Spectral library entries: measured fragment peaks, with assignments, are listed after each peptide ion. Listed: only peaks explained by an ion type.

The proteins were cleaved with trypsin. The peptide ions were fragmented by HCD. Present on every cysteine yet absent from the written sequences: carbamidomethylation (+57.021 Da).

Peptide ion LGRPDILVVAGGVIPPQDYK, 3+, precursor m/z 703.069
747.37|1.000 [y6]
864.53|0.427 [b8]
765.46|0.316 [b7]
438.20|0.200 [int(PPQD)]
650.32|0.180 [y5]
1148.68|0.173 [b12]
860.45|0.120 [y7]
432.77|0.119 [b8^2+]
963.60|0.118 [b9]
539.29|0.098 [b5]
1073.57|0.097 [y10]
652.38|0.095 [b6]
482.30|0.086 [b9^2+]
836.54|0.080 [a8]
1247.75|0.070 [b13]
729.35|0.059 [y6-H2O]
374.19|0.059 [y6^2+]
147.11|0.059 [y1]
310.18|0.057 [y2]
341.15|0.056 [int(PQD)]
285.16|0.053 [int(VAGG)]
601.27|0.049 [int(PPQDY)]
229.12|0.048 [int(DI)]
213.09|0.042 [int(PD)]
214.12|0.041 [int(GGV)]
1219.76|0.040 [a13]
383.23|0.038 [b7^2+]
201.12|0.038 [int(DI-CO)]
1144.59|0.038 [y11]
326.17|0.037 [int(PDI)]
228.13|0.036 [int(VAG)]
Confidence in the match: 99%